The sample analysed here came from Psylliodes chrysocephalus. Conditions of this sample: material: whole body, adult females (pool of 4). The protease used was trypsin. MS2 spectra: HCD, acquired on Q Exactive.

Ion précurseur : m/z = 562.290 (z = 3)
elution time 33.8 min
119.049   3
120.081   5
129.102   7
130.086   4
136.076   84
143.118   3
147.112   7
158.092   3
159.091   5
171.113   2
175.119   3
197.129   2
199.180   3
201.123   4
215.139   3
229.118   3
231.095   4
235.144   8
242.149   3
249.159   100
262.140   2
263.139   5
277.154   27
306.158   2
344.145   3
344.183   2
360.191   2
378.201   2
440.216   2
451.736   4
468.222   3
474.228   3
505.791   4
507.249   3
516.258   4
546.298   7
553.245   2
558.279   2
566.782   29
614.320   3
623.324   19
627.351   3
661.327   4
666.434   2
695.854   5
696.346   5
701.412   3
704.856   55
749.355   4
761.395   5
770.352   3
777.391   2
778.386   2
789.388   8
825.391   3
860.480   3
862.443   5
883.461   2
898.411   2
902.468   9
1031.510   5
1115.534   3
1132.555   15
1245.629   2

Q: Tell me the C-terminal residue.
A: Residue: lysine (K).

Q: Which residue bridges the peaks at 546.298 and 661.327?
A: The gap comes to 115.029. The residue that fits is aspartate (D), residue mass 115.027.

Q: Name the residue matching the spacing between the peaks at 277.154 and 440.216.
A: For a gap of 163.062, the match is tyrosine (Y), with residue mass 163.063.

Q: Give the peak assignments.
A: 147.112 y1 +K, 546.298 y4 +RNE, 661.327 y5 +D, 789.388 y6 +Q, 902.468 y7 +L, 451.736 y7²⁺, 1031.510 y8 +E, 516.258 y8²⁺, 1132.555 y9 +T, 566.782 y9²⁺, 623.324 y10²⁺ +L, 704.856 y11²⁺ +Y, 761.395 y12²⁺ +I, 277.154 b2 +YI, 440.216 b3 +Y, 129.102 y1-H2O, 130.086 y1-NH3, 507.249 y8-H2O²⁺, 1115.534 y9-NH3, 614.320 y10-H2O²⁺, 695.854 y11-H2O²⁺, 696.346 b11-H2O²⁺, 249.159 a2, 197.129 int. LT-H2O, 215.139 int. LT, 231.095 int. TE, 242.149 int. LQ, 344.183 int. LTE, 360.191 int. YLT-H2O, 378.201 int. YLT, 136.076 immonium Y

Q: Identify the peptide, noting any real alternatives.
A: YIYLTELQDRNEK, 99%